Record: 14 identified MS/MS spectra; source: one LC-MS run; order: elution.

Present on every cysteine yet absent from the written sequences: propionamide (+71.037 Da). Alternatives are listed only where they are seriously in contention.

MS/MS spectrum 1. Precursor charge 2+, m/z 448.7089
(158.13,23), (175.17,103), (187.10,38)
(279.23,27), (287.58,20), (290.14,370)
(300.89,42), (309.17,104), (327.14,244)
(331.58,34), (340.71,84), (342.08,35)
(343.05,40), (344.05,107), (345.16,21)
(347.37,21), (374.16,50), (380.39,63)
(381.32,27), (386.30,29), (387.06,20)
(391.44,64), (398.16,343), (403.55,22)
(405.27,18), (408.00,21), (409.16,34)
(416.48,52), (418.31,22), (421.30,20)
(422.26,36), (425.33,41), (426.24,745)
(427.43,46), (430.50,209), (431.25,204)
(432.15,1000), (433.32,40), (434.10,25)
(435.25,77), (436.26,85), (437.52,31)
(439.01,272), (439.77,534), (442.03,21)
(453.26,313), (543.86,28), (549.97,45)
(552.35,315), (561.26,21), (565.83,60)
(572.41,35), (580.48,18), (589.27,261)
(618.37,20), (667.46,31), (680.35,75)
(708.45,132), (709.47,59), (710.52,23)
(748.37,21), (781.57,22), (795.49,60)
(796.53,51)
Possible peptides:
  ESQVYDR: 0.98
Error: -0.3 ppm; Order taken from the database: E1-S2
Fragment matches: [(175.17, "y1"), (290.14, "y2"), (453.26, "y3"), (552.35, "y4"), (680.35, "y5"), (340.71, "y5(2+)"), (158.13, "y1-17"), (435.25, "y3-18"), (436.26, "y3-17"), (327.14, "b3-18"), (426.24, "b4-18"), (589.27, "b5-18"), (439.77, "precursor-18(2+)"), (427.43, "b4-18+i")]

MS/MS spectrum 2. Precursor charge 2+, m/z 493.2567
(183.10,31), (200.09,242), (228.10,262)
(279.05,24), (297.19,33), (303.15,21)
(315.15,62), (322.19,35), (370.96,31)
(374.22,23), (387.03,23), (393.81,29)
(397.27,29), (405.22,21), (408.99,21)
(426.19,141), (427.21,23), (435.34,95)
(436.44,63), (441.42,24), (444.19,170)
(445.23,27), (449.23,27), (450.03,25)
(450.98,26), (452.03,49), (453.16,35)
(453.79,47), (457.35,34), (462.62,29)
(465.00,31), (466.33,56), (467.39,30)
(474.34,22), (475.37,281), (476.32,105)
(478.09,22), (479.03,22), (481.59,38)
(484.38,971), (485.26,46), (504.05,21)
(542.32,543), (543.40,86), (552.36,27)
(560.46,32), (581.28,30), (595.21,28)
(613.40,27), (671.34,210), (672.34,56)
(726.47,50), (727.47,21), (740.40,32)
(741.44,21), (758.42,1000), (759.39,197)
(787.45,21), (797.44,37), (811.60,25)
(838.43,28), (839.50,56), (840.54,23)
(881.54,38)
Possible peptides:
  NLSEPAAQR: 0.99
Error: -0.0 ppm; Order taken from the database: N1-L2, P5-A6, Q8-R9
Fragment matches: [(303.15, "y2"), (374.22, "y3"), (542.32, "y5"), (671.34, "y6"), (758.42, "y7"), (228.10, "b2"), (315.15, "b3"), (444.19, "b4"), (740.40, "y7-18"), (297.19, "b3-18"), (426.19, "b4-18"), (595.21, "b6-17"), (200.09, "a2"), (484.38, "precursor-18(2+)"), (543.40, "y5+i"), (672.34, "y6+i"), (759.39, "y7+i")]

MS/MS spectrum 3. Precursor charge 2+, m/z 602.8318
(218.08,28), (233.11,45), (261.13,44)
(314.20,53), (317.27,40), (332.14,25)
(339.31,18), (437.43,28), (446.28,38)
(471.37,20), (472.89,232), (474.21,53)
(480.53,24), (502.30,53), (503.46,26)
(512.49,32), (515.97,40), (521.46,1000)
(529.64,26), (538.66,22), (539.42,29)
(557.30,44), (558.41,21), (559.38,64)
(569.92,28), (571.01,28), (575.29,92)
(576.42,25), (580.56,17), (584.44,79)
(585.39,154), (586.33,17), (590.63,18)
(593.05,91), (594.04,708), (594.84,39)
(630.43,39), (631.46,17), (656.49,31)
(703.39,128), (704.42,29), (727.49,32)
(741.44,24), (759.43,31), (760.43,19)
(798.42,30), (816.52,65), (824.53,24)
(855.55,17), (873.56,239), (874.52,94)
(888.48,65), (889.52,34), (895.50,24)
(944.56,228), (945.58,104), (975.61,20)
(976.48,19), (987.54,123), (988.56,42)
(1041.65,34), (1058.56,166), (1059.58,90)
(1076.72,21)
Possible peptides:
  YPAGLKEEVAK: 0.99
Error: -0.7 ppm; Order taken from the database: none
Fragment matches: [(218.08, "y2"), (317.27, "y3"), (446.28, "y4"), (575.29, "y5"), (703.39, "y6"), (816.52, "y7"), (873.56, "y8"), (437.43, "y8(2+)"), (944.56, "y9"), (472.89, "y9(2+)"), (1041.65, "y10"), (521.46, "y10(2+)"), (261.13, "b2"), (332.14, "b3"), (502.30, "b5"), (630.43, "b6"), (759.43, "b7"), (888.48, "b8"), (987.54, "b9"), (1058.56, "b10"), (557.30, "y5-18"), (798.42, "y7-18"), (855.55, "y8-18"), (314.20, "b3-18"), (741.44, "b7-18"), (233.11, "a2"), (594.04, "precursor-18(2+)"), (558.41, "y5-18+i"), (576.42, "y5+i"), (631.46, "b6+i"), (704.42, "y6+i"), (760.43, "b7+i"), (874.52, "y8+i"), (889.52, "b8+i"), (945.58, "y9+i"), (988.56, "b9+i"), (1059.58, "b10+i")]

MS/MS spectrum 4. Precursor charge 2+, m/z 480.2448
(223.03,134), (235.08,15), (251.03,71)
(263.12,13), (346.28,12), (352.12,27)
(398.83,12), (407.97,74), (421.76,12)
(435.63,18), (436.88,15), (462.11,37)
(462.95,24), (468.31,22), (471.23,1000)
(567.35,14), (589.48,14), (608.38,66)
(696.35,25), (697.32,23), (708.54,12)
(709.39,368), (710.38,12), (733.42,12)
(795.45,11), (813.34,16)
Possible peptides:
  SYTGQYLK: 0.99
Error: -1.0 ppm; Order taken from the database: S1-Y2, G4-L7
Fragment matches: [(608.38, "y5"), (709.39, "y6"), (251.03, "b2"), (352.12, "b3"), (813.34, "b7"), (223.03, "a2"), (471.23, "precursor-18(2+)"), (710.38, "y6+i")]

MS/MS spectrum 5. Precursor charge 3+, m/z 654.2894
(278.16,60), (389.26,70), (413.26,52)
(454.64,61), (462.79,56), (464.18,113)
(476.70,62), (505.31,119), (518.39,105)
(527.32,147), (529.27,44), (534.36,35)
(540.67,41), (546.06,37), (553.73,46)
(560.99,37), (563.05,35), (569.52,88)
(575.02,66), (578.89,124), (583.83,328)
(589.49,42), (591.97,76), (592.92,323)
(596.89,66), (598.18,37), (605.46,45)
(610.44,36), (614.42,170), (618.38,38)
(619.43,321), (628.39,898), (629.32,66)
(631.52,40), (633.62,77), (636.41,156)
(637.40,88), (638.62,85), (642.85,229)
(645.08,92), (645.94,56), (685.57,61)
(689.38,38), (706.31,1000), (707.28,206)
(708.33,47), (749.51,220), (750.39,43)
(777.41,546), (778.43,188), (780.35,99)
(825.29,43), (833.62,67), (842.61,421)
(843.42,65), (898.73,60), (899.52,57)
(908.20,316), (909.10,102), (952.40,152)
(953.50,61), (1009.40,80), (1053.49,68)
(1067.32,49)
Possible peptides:
  TMRDEYGVTMAGGQGEMK: 0.99
Error: -1.3 ppm; Order taken from the database: T1-V8, G12-Q14, G15-E16
Fragment matches: [(278.16, "y2"), (464.18, "y4"), (706.31, "y7"), (777.41, "y8"), (454.64, "y9(2+)"), (1009.40, "y10"), (505.31, "y10(2+)"), (952.40, "b8"), (476.70, "b8(2+)"), (1053.49, "b9"), (527.32, "b9(2+)"), (592.92, "b10(2+)"), (628.39, "b11(2+)"), (749.51, "b14(2+)"), (842.61, "b16(2+)"), (908.20, "b17(2+)"), (518.39, "b9-18(2+)"), (619.43, "b11-18(2+)"), (707.28, "y7+i"), (778.43, "y8+i"), (953.50, "b8+i")]

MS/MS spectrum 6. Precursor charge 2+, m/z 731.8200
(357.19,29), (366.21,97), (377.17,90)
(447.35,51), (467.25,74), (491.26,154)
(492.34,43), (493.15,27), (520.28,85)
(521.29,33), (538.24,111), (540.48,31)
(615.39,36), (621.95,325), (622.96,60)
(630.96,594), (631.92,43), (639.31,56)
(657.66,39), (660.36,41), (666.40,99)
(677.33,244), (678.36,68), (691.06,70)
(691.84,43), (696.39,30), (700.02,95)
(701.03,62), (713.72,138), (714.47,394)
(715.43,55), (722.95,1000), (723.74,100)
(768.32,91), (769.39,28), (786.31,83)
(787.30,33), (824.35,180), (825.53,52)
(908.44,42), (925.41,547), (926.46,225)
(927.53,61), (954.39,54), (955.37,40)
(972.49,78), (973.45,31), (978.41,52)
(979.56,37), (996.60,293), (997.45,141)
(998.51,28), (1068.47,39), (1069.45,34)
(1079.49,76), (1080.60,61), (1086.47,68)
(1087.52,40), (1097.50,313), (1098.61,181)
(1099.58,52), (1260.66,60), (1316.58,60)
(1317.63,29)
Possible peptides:
  MAYTATM(ox)WNTEK: 0.99
Error: -0.9 ppm; Order taken from the database: T10-E11
Fragment matches: [(377.17, "y3"), (491.26, "y4"), (677.33, "y5"), (824.35, "y6"), (925.41, "y7"), (996.60, "y8"), (1097.50, "y9"), (1260.66, "y10"), (630.96, "y10(2+)"), (666.40, "y11(2+)"), (366.21, "b3"), (467.25, "b4"), (538.24, "b5"), (639.31, "b6"), (786.31, "b7"), (972.49, "b8"), (1086.47, "b9"), (1316.58, "b11"), (660.36, "y5-17"), (908.44, "y7-17"), (978.41, "y8-18"), (1079.49, "y9-18"), (621.95, "y10-18(2+)"), (520.28, "b5-18"), (768.32, "b7-18"), (954.39, "b8-18"), (1068.47, "b9-18"), (722.95, "precursor-18(2+)"), (492.34, "y4+i"), (521.29, "b5-18+i"), (678.36, "y5+i"), (769.39, "b7-18+i"), (787.30, "b7+i"), (825.53, "y6+i"), (926.46, "y7+i"), (955.37, "b8-18+i"), (973.45, "b8+i"), (979.56, "y8-18+i"), (997.45, "y8+i"), (1080.60, "y9-18+i"), (1087.52, "b9+i"), (1098.61, "y9+i"), (1317.63, "b11+i")]

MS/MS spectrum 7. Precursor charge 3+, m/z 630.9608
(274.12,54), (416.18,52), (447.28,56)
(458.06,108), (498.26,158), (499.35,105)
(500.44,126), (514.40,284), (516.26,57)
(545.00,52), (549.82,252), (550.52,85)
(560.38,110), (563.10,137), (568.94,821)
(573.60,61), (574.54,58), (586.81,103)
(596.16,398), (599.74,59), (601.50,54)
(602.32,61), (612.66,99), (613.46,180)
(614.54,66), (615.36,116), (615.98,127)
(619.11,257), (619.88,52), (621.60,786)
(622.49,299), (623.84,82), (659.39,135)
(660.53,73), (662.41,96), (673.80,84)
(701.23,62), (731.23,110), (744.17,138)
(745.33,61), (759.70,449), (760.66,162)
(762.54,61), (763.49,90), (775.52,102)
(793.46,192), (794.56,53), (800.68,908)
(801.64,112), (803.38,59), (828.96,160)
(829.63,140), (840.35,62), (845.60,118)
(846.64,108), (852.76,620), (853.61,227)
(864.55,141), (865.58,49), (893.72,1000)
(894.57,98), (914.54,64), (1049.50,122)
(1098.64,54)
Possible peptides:
  APSREEEDLAMKELGES: 0.98
Error: -3.8 ppm; Order taken from the database: A1-D8, K12-E13
Fragment matches: [(662.41, "y6"), (793.46, "y7"), (864.55, "y8"), (914.54, "b8"), (458.06, "b8(2+)"), (514.40, "b9(2+)"), (1098.64, "b10"), (549.82, "b10(2+)"), (615.36, "b11(2+)"), (744.17, "b13(2+)"), (800.68, "b14(2+)"), (828.96, "b15(2+)"), (893.72, "b16(2+)"), (596.16, "b16(3+)"), (274.12, "y3-18"), (516.26, "y5-18"), (602.32, "y11-18(2+)"), (794.56, "y7+i"), (865.58, "y8+i")]

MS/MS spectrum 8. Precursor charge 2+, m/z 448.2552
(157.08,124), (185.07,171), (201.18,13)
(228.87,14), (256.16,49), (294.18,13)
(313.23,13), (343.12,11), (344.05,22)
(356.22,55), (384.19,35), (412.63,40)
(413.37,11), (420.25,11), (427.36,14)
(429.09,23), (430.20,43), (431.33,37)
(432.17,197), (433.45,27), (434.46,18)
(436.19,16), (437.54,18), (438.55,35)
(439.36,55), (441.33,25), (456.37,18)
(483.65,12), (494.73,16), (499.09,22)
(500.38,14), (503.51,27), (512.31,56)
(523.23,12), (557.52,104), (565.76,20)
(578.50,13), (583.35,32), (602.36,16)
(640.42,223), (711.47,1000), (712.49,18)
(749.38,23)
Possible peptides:
  ALAGAAFFK: 0.99
Error: -0.5 ppm; Order taken from the database: A1-L2
Fragment matches: [(441.33, "y3"), (512.31, "y4"), (583.35, "y5"), (640.42, "y6"), (711.47, "y7"), (185.07, "b2"), (256.16, "b3"), (384.19, "b5"), (749.38, "b8"), (157.08, "a2"), (439.36, "precursor-18(2+)"), (712.49, "y7+i")]

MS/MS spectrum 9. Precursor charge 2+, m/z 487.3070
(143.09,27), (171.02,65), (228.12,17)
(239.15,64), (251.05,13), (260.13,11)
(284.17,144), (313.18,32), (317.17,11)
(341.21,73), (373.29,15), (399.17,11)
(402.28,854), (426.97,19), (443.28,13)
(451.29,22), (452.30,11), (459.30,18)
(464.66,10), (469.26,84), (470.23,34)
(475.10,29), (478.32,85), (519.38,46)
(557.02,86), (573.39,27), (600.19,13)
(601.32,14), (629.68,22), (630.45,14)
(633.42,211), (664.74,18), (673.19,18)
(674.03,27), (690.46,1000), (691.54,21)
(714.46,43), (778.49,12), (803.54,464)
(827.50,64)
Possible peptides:
  GLIGPYLLK: 0.99
Error: -1.4 ppm; Order taken from the database: G1-L2, P5-Y6
Fragment matches: [(373.29, "y3"), (633.42, "y5"), (690.46, "y6"), (803.54, "y7"), (402.28, "y7(2+)"), (171.02, "b2"), (284.17, "b3"), (341.21, "b4"), (601.32, "b6"), (714.46, "b7"), (827.50, "b8"), (519.38, "y4-17"), (143.09, "a2"), (313.18, "a4"), (573.39, "a6"), (478.32, "precursor-18(2+)"), (691.54, "y6+i")]

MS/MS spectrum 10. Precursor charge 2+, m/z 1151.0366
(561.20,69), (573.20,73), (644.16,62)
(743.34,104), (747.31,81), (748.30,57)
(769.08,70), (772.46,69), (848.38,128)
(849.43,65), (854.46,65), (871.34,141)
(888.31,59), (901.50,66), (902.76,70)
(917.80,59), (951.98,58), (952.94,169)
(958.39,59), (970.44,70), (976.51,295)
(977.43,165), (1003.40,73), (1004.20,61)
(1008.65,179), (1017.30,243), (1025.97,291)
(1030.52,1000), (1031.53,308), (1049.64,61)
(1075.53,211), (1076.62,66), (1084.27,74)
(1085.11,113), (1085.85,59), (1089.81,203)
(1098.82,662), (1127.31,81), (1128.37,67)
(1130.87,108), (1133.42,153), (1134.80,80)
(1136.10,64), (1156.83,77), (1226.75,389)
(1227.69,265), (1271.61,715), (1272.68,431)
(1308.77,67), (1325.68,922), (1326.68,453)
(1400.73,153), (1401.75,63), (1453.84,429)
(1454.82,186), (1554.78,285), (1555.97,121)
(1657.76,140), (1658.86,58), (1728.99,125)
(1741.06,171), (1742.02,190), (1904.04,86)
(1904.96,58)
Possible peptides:
  MVENVAKEEPVVQTWYEYS: 0.99
Error: -3.7 ppm; Order taken from the database: V2-V5, P10-V11
Fragment matches: [(561.20, "y4"), (747.31, "y5"), (848.38, "y6"), (976.51, "y7"), (1075.53, "y8"), (1271.61, "y10"), (1400.73, "y11"), (1657.76, "y13"), (1728.99, "y14"), (1085.85, "y18(2+)"), (573.20, "b5"), (772.46, "b7"), (901.50, "b8"), (1030.52, "b9"), (1226.75, "b11"), (1325.68, "b12"), (1453.84, "b13"), (1554.78, "b14"), (1741.06, "b15"), (1904.04, "b16"), (1017.30, "b17(2+)"), (1098.82, "b18(2+)"), (958.39, "y7-18"), (1308.77, "b12-17"), (849.43, "y6+i"), (977.43, "y7+i"), (1031.53, "b9+i"), (1076.62, "y8+i"), (1227.69, "b11+i"), (1272.68, "y10+i"), (1326.68, "b12+i"), (1401.75, "y11+i"), (1454.82, "b13+i"), (1555.97, "b14+i"), (1658.86, "y13+i"), (1742.02, "b15+i"), (1904.96, "b16+i")]

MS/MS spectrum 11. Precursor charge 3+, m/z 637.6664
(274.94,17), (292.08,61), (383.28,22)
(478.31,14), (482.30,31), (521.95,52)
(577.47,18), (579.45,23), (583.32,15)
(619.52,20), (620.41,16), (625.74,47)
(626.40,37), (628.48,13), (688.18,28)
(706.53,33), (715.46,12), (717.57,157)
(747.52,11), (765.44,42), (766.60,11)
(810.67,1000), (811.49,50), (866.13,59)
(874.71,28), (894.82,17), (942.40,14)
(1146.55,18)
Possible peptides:
  YQWYIDLGINKDNLR: 0.90
Error: +4.6 ppm; Order taken from the database: Y4-I5, L7-R15
Fragment matches: [(521.95, "y9(2+)"), (579.45, "y10(2+)"), (717.57, "y12(2+)"), (810.67, "y13(2+)"), (874.71, "y14(2+)"), (292.08, "b2")]

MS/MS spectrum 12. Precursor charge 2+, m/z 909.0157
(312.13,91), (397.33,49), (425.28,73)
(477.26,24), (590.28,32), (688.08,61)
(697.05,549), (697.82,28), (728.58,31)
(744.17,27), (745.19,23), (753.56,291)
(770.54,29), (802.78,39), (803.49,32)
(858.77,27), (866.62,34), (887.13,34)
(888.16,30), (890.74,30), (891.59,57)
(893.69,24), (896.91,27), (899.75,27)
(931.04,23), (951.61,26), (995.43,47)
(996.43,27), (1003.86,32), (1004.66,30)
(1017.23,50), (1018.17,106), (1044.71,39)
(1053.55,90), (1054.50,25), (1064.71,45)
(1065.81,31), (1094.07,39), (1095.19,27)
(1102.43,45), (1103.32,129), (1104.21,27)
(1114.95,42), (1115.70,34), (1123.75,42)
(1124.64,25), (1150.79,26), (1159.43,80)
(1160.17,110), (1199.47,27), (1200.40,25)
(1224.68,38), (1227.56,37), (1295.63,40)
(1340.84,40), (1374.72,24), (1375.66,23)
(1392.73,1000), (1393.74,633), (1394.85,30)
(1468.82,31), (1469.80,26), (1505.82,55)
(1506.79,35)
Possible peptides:
  LVVIPATQEIYLQAMK: 0.99
Error: +0.0 ppm; Order taken from the database: L1-V3, T7-Q8, A14-K16
Fragment matches: [(477.26, "y4"), (590.28, "y5"), (866.62, "y7"), (995.43, "y8"), (1224.68, "y10"), (1295.63, "y11"), (1392.73, "y12"), (697.05, "y12(2+)"), (1505.82, "y13"), (312.13, "b3"), (425.28, "b4"), (951.61, "b9"), (1064.71, "b10"), (1227.56, "b11"), (1340.84, "b12"), (1468.82, "b13"), (1374.72, "y12-18"), (397.33, "a4"), (753.56, "y6 or y13(2+)"), (996.43, "y8+i"), (1065.81, "b10+i"), (1393.74, "y12+i"), (1469.80, "b13+i"), (1506.79, "y13+i")]

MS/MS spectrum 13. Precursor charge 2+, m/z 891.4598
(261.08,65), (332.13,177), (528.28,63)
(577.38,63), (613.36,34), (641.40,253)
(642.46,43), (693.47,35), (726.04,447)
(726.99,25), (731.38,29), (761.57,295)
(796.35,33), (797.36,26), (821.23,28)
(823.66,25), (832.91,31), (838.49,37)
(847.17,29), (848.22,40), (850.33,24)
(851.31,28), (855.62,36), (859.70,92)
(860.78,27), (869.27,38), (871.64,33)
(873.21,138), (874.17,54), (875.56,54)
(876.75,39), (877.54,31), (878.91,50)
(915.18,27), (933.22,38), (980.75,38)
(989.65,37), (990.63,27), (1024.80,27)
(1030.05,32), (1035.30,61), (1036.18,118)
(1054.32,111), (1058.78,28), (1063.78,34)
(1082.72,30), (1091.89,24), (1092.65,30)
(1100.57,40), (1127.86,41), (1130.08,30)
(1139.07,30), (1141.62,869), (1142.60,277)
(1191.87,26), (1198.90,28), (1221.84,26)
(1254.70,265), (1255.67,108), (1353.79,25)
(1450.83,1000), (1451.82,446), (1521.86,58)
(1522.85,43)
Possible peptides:
  M(ox)LAPVLPFTSEEIYR: 0.90
Error: -1.1 ppm; Order taken from the database: M1-L2, P7-T9, S10-R15
Fragment matches: [(796.35, "y6"), (1141.62, "y9"), (1254.70, "y10"), (1353.79, "y11"), (1450.83, "y12"), (726.04, "y12(2+)"), (1521.86, "y13"), (761.57, "y13(2+)"), (261.08, "b2"), (332.13, "b3"), (528.28, "b5"), (641.40, "b6"), (613.36, "a6"), (642.46, "b6+i"), (1142.60, "y9+i"), (1255.67, "y10+i"), (1451.82, "y12+i"), (1522.85, "y13+i")]

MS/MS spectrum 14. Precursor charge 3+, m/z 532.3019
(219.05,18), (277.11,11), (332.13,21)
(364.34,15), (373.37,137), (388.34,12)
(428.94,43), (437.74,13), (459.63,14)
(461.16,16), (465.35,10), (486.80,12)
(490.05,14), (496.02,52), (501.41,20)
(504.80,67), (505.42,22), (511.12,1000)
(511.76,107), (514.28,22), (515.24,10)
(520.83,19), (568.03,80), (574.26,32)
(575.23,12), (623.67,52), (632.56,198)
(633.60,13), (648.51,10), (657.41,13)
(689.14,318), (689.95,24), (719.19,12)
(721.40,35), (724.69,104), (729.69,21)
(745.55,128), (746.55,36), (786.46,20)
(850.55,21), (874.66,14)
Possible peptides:
  M(ox)ALELFEPFIIKK: 0.99
Error: -0.1 ppm; Order taken from the database: P8-K13
Fragment matches: [(745.55, "y6"), (373.37, "y6(2+)"), (511.12, "y8(2+)"), (568.03, "y9(2+)"), (632.56, "y10(2+)"), (689.14, "y11(2+)"), (724.69, "y12(2+)"), (332.13, "b3"), (574.26, "b5"), (721.40, "b6"), (850.55, "b7"), (428.94, "y7-18(2+)"), (575.23, "b5+i"), (746.55, "y6+i")]

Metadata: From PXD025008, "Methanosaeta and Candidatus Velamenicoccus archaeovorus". Conditions of this sample: run type: fraction series; organism: Methanosaeta and Candidatus Velamenicoccus archaeovorus (enrichment culture); material: cells; medium: methanogenic medium with limonene as carbon source; extract: 10 000 S pellet (10kS cells); fraction: gel slice 02. The protein sample was treated with trypsin for digestion. Note that the data were acquired on LTQ Orbitrap Velos with CID fragmentation. The fragment scans are low resolution (about ±0.5 m/z).